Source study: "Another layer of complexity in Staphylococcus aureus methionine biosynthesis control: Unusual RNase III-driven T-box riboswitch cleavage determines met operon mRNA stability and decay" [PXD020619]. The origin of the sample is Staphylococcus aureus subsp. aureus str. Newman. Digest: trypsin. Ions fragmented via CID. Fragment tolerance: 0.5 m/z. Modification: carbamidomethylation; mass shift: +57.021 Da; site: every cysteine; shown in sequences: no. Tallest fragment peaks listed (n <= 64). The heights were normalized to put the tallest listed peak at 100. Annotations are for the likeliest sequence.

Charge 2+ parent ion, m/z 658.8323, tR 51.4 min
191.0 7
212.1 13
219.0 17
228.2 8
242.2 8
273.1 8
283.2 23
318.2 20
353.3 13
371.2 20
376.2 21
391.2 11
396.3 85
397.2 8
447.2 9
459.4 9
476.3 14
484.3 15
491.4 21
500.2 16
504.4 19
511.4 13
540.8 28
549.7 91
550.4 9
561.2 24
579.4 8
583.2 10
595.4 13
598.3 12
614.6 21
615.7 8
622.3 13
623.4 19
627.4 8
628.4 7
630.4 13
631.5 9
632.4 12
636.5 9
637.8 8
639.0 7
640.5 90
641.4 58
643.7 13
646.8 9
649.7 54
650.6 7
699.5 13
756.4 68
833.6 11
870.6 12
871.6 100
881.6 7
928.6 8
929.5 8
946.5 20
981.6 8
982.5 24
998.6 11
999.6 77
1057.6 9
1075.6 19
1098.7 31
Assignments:
y2	242.2
y3	371.2
y4	484.3
y5	598.3
y6	699.5
y7	756.4
y8	871.6
y9	999.6
y10	1098.7
y10²⁺	549.7
y11²⁺	623.4
b2	219.0
b3	318.2
b5	561.2
b9	946.5
b10	1075.6
y3-H2O	353.3
y9-NH3	982.5
b10-H2O	1057.6
a2	191.0
precursor-H2O²⁺	649.7
Proposed sequence: AFVQDGTNIESK(+8) 99%
Formula: C50[13C]6H89N13[15N]2O21; Calculated monoisotopic mass: 1315.6499 Da; Precursor mass error: +0.1 ppm; Cleavages seen: 10 of 11; Protein: Uncharacterized protein (NWMN_2352, A0A0H3KAE9); Species: Staphylococcus aureus; Precursor neutral mass: 1315.650 Da; Residues the ladder does not order: S11-K12